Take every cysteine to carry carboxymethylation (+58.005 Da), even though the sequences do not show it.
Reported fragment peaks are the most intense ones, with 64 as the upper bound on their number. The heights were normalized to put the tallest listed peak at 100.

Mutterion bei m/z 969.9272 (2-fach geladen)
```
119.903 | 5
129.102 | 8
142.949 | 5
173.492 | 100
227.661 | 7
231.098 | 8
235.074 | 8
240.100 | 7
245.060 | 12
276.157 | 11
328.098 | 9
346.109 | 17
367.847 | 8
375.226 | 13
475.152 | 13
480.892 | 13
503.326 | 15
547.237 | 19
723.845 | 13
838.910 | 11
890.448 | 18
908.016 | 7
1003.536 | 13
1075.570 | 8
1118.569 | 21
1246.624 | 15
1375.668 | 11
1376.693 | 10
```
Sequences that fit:
1. CTTEAEQDIEEEKVEK 99%
Elemental formula: C78H127N19O36S
Theoretical neutral mass: 1937.8412 Da
Protein: RELT-like protein 1 (RELL1, Q8IUW5)
Residues whose order the peaks leave open: C1-T2, T3-E4, E15-K16
Assignments: y2 = 276.157 | y3 = 375.226 | y4 = 503.326 | y7 = 890.448 | y8 = 1003.536 | y9 = 1118.569 | y10 = 1246.624 | y11 = 1375.668 | y12^2 = 723.845 | y14^2 = 838.910 | y1-18 = 129.102 | b2-18 = 245.060 | b3-18 = 346.109 | b4-18 = 475.152 | a2 = 235.074 | internal-TE = 231.098

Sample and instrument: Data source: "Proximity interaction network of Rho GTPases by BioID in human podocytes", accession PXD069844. The sample originates from Homo sapiens. The sample: material: immortalized podocytes, streptavidin pulldown; treatment: BioID bait Cdc42; genotype: wild type. The proteins had been digested by trypsin. Instrument = Orbitrap Fusion.